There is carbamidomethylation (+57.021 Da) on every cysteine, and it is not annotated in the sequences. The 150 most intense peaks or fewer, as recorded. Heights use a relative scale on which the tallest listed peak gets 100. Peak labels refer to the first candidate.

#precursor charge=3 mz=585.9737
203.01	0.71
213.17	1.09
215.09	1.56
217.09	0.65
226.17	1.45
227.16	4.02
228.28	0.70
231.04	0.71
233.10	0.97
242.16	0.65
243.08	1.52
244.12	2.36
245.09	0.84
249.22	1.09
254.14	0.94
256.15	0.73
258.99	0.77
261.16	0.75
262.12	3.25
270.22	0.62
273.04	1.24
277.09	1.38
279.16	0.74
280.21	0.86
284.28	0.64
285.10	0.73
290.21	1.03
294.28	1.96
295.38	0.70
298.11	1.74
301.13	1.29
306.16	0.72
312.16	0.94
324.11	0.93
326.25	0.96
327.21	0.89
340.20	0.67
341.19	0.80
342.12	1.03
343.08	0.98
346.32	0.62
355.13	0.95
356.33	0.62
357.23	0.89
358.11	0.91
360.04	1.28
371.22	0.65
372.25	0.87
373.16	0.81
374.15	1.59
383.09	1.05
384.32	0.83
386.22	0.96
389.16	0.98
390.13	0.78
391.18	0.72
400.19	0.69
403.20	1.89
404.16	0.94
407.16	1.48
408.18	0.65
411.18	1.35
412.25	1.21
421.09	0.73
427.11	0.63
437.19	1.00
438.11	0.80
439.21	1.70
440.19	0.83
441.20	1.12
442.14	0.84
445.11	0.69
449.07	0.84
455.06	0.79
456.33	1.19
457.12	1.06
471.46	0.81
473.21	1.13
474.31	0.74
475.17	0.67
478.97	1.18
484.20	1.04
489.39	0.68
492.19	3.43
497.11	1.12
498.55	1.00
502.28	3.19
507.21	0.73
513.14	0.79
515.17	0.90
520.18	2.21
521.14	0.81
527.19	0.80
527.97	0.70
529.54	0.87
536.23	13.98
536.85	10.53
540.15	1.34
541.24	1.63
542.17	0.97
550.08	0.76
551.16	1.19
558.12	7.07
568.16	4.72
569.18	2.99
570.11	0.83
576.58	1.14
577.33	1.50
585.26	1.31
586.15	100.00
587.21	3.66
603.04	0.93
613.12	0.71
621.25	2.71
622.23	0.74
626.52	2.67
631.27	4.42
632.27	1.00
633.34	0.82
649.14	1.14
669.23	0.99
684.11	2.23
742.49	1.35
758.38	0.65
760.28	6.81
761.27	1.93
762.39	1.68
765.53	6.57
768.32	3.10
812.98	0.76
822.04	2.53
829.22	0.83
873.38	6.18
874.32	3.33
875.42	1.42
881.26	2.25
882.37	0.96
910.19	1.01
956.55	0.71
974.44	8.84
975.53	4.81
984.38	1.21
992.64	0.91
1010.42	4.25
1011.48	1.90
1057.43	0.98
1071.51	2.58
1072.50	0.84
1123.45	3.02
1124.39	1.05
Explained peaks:
262.12: y2
492.19: y4
621.25: y5
768.32: y6
881.26: y7
441.20: y7 2+
1010.42: y8
1123.45: y9
626.52: y10 2+
684.11: y11 2+
765.53: y12 2+
822.04: y13 2+
227.16: b2
568.16: b9 2+
244.12: y2-H2O
372.25: b3-H2O
622.23: y5 iso1
882.37: y7 iso1
1011.48: y8 iso1
1124.39: y9 iso1
Peptide call: LLYDKIELFETEDK (prob. 99%)
PTMs: none | Molecular formula: C81H126N16O27 | Theoretical neutral mass: 1754.8978 Da | Precursor mass error: +0.8 ppm | Bond coverage: 11 of 13 | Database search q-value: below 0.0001 | Source protein: Uncharacterized protein YxnB (yxnB, O34704) | Residues: 84-97 | Order not shown by the fragments: T11-E12, D13-K14

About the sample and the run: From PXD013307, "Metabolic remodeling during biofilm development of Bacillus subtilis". Sample from Bacillus subtilis subsp. subtilis NCIB 3610 = ATCC 6051 = DSM 10. Sample conditions: strain: NCIB 3610; material: pellicle biofilm cells; time: 28 h. The enzyme used for digestion was trypsin. Fragmentation | HCD. Fragments were measured at unit resolution, so match them within 0.5 m/z.